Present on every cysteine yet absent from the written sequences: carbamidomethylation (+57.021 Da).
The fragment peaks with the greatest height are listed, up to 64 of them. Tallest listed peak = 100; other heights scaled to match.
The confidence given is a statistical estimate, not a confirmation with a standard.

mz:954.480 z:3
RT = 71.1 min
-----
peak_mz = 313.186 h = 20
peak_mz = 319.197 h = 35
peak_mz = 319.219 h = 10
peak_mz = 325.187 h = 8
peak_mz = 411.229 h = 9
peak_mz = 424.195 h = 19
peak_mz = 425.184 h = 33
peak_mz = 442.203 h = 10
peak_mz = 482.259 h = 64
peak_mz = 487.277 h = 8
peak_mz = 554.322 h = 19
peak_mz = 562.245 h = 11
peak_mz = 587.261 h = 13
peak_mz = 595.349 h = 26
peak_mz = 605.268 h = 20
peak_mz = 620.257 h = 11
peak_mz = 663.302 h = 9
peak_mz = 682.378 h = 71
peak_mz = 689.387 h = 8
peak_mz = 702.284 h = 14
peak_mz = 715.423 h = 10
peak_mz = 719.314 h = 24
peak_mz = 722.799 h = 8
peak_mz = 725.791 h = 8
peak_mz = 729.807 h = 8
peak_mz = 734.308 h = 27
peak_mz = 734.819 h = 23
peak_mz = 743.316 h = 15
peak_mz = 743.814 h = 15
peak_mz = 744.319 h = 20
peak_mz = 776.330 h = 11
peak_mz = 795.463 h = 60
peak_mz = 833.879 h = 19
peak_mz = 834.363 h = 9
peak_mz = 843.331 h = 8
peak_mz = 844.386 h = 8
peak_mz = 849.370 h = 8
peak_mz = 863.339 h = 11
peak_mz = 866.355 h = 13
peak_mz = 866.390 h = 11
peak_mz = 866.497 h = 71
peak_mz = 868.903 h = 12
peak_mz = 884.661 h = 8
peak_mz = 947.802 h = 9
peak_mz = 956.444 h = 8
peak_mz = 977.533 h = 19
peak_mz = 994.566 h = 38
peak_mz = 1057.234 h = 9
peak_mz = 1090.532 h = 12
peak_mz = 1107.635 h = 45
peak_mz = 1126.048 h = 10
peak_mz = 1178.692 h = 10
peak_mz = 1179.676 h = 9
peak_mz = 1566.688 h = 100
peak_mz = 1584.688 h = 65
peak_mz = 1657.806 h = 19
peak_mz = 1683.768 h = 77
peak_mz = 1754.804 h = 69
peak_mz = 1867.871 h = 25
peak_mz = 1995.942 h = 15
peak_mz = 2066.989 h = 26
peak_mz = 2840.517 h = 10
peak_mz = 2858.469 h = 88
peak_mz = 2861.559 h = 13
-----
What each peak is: 319.197 y3 | 482.259 y4 | 595.349 y5 | 682.378 y6 | 795.463 y7 | 866.497 y8 | 994.566 y9 | 1107.635 y10 | 554.322 y10++ | 1178.692 y11 | 442.203 b4 | 605.268 b5 | 719.314 b7 | 866.390 b8 | 1584.688 b15 | 1683.768 b16 | 1754.804 b17 | 1867.871 b18 | 1995.942 b19 | 2066.989 b20 | 977.533 y9-NH3 | 424.195 b4-H2O | 425.184 b4-NH3 | 587.261 b5-H2O | 702.284 b7-NH3 | 849.370 b8-NH3 | 1566.688 b15-H2O | 313.186 ALQ internal
Rank 1: QQNAYGGFSSTQDTVVALQALSLYATK (prob. 99%)
Bonds covered: 14 of 26
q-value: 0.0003
Measured neutral mass: 2860.418 Da
Order not fixed by the main ion series: Q1-A4, S9-V15, A25-K27

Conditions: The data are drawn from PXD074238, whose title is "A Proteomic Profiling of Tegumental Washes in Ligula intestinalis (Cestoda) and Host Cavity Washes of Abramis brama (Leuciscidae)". Recorded for this sample: extract: PBS wash with protease inhibitors. Protease used: trypsin. The measurements were made on timsTOF Pro.